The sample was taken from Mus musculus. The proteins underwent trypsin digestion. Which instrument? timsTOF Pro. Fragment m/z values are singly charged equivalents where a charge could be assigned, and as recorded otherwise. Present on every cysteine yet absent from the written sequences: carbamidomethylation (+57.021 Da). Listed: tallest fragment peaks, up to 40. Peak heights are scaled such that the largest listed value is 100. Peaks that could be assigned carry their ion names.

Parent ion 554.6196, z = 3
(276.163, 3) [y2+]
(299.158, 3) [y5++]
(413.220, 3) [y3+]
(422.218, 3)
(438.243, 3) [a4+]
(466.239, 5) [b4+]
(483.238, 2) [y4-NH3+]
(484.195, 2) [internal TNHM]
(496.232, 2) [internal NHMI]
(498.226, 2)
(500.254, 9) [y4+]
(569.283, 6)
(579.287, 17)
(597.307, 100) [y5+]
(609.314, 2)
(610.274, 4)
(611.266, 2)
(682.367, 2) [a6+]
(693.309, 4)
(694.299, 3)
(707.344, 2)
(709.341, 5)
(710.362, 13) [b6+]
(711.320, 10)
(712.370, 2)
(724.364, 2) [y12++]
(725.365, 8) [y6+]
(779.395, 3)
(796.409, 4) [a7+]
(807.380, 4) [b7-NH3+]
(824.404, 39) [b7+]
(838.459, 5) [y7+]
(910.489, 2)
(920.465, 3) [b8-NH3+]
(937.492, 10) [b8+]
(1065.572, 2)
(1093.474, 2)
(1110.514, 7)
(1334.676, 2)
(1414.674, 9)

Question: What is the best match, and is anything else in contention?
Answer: LTNHMINLQPSHTR (prob. 0.99)

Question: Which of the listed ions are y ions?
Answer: y2, y3, y4, y5, y6, y7 and y12.